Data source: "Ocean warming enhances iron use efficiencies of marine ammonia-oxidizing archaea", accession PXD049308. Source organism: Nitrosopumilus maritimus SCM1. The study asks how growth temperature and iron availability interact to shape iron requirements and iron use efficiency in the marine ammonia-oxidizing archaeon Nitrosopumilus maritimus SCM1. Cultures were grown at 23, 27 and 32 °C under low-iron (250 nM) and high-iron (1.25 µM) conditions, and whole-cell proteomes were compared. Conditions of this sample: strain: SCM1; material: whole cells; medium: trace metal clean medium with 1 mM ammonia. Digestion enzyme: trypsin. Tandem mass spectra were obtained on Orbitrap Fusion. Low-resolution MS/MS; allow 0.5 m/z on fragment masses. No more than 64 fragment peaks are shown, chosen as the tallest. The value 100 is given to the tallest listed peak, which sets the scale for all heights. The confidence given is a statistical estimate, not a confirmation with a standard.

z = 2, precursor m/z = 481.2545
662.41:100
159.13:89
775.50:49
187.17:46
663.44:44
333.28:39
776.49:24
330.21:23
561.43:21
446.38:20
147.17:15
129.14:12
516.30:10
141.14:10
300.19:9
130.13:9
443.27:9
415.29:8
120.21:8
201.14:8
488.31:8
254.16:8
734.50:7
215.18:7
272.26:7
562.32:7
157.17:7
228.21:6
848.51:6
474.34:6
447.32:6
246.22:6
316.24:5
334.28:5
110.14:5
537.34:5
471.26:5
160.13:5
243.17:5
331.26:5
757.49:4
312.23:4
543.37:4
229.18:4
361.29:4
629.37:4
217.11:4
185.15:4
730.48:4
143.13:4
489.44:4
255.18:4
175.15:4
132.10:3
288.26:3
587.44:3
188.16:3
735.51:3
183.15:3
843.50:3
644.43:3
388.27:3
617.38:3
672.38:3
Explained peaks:
y1-H2O: 129.14
y1: 147.17
b2: 187.17
a3: 272.26
b3: 300.19
y2-NH3: 316.24
y2: 333.28
y6++: 388.27
y3: 446.38
y3 isotope: 447.32
a5: 488.31
b5: 516.30
y4-H2O: 543.37
y4: 561.43
y4 isotope: 562.32
b6: 629.37
y5-H2O: 644.43
y5: 662.41
y5 isotope: 663.44
y6-H2O: 757.49
y6: 775.50
y6 isotope: 776.49
Sequence: DAITDLWK (near certain)
Mods: none; Molecular formula: C44H68N10O14; Matched intensity: 58%; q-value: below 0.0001; Protein: Radical SAM domain protein (Nmar_0336, A9A448); Position in protein: 283-290; Protein's organism: Nitrosopumilus maritimus; Residues whose order the peaks leave open: D1-A2